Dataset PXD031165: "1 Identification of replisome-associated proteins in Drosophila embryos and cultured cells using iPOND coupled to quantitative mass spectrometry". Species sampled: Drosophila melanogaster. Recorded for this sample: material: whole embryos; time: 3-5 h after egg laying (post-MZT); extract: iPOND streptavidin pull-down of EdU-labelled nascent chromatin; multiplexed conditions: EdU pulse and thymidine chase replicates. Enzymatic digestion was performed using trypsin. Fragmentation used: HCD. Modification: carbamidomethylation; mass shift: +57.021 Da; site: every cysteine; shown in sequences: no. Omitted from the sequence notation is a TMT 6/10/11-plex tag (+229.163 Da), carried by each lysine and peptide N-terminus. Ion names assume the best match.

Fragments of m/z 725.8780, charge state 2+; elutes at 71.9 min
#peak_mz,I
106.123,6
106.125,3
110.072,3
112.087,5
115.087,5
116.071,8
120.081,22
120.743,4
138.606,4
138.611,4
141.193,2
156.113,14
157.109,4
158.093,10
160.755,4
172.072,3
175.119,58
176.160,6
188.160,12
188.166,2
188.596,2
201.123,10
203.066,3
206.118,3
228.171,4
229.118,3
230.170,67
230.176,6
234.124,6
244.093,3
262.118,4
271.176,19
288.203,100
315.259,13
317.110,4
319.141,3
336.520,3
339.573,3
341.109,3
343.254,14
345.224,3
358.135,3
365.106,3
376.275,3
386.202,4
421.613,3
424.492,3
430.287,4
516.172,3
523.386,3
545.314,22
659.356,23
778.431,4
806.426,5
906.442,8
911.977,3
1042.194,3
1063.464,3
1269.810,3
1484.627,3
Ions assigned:
  112.087 R-NH3 immonium
  120.081 F immonium
  157.109 y1-H2O
  158.093 y1-NH3
  172.072 internal-NG
  175.119 y1
  201.123 internal-DL-CO
  203.066 internal-SD
  229.118 internal-DL
  230.170 cleaved tag
  234.124 internal-NF-CO
  244.093 internal-GAD
  262.118 internal-NF
  271.176 y2-NH3
  288.203 y2
  315.259 a1
  317.110 internal-SDN
  319.141 internal-FNG
  343.254 b1
  358.135 internal-NGAD
  386.202 y3-NH3
  430.287 b2
  545.314 b3
  659.356 b4
  778.431 a5
  806.426 b5
  906.442 y8
Leading candidate: LSDNFNGADLR
Match probability: 0.99
Modified residues: only the fixed ones; Elemental formula: C59[13C]4H100N17[15N]O21; Error: -0.0 ppm; Intensity explained: 75%; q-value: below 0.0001; Precursor neutral mass: 1449.741 Da; Residues the ladder does not order: N6-D9